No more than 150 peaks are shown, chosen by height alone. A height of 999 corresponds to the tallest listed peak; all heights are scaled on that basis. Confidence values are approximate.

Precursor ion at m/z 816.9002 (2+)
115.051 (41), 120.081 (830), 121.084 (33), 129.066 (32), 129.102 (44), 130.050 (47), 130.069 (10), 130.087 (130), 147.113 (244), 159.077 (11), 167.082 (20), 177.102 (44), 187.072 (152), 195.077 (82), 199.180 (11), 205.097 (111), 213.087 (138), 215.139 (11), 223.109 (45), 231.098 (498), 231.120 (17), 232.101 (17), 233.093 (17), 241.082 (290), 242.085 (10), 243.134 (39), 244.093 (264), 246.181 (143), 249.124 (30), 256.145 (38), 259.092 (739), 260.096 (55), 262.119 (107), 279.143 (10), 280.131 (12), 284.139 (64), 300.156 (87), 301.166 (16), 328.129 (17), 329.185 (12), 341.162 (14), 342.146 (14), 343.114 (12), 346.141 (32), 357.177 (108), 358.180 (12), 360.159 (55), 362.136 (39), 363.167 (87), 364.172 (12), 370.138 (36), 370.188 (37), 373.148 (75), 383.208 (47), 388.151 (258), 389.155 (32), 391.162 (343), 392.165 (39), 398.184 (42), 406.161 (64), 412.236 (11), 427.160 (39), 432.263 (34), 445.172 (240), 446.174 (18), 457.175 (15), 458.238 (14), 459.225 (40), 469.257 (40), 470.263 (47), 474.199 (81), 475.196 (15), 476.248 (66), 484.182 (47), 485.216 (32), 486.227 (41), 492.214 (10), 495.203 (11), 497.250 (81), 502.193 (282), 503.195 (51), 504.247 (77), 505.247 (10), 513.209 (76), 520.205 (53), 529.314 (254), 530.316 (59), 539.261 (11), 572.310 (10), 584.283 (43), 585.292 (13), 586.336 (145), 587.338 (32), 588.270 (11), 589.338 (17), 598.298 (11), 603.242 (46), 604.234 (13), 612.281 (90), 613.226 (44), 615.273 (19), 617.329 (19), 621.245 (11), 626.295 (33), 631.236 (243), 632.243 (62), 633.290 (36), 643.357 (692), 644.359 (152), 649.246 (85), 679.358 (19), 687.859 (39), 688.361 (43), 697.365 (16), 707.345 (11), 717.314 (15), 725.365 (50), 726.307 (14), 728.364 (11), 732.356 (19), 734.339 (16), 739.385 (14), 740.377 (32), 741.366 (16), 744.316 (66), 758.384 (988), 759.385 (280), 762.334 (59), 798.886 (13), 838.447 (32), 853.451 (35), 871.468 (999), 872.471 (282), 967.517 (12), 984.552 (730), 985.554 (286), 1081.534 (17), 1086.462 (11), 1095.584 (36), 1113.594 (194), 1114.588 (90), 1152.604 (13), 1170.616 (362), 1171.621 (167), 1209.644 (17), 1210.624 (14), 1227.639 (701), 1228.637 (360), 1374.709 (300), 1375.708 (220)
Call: EEFGGELLDGGPWVK 99%
Modifications: none | Calculated mass: 1631.7831 Da | Error: +1.7 ppm | Bonds covered: 13 of 14 | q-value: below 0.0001 | Species: Photorhabdus laumondii | Precursor neutral mass: 1631.786 Da | Residues the ladder does not order: none
Marked peaks: 147.113: y1 +K, 246.181: y2 +V, 432.263: y3 +W, 529.314: y4 +P, 586.336: y5 +G, 643.357: y6 +G, 758.384: y7 +D, 871.468: y8 +L, 984.552: y9 +L, 1113.594: y10 +E, 1170.616: y11 +G, 1227.639: y12 +G, 1374.709: y13 +F, 687.859: y13++, 259.092: b2 +EE, 406.161: b3 +F, 520.205: b5 +GG, 649.246: b6 +E, 762.334: b7 +L, 129.102: y1-H2O, 130.087: y1-NH3, 740.377: y7-H2O, 853.451: y8-H2O, 967.517: y9-NH3, 1095.584: y10-H2O, 1152.604: y11-H2O, 241.082: b2-H2O, 388.151: b3-H2O, 445.172: b4-H2O, 502.193: b5-H2O, 631.236: b6-H2O, 744.316: b7-H2O, 231.098: a2, 492.214: a5, 621.245: a6, 734.339: a7, 115.051: int(GG), 159.077: int(GE-CO), 177.102: int(FG-CO), 187.072: int(GE), 205.097: int(FG), 215.139: int(EL-CO), 243.134: int(EL), 244.093: int(GGE), 256.145: int(PW-CO), 262.119: int(FGG), 284.139: int(PW), 300.156: int(GEL), 341.162: int(GPW), 357.177: int(GGEL), 383.208: int(PWV), 391.162: int(EFGG), 398.184: int(GGPW), 120.081: Imm-F, 121.084: Imm-F iso1, 232.101: a2 iso1, 242.085: b2-H2O iso1, 260.096: b2 iso1, 358.180: int(GGEL) iso1, 389.155: b3-H2O iso1, 392.165: int(EFGG) iso1, 446.174: b4-H2O iso1, 503.195: b5-H2O iso1, 530.316: y4 iso1, 587.338: y5 iso1, 632.243: b6-H2O iso1, 644.359: y6 iso1, 688.361: y13++ iso1, 759.385: y7 iso1, 872.471: y8 iso1, 985.554: y9 iso1, 1114.588: y10 iso1, 1171.621: y11 iso1, 1228.637: y12 iso1, 1375.708: y13 iso1

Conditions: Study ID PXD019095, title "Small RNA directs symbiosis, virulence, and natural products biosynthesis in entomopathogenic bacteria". Sample organism: Photorhabdus laumondii. Cell pellets lysed in deoxycholate buffer, reduced with TCEP, alkylated with chloroacetamide, trypsin digested, desalted on C18 spin columns; nanoLC C18 30 min gradient on Q Exactive Plus, label-free quantification. Digestion of the proteins employed trypsin.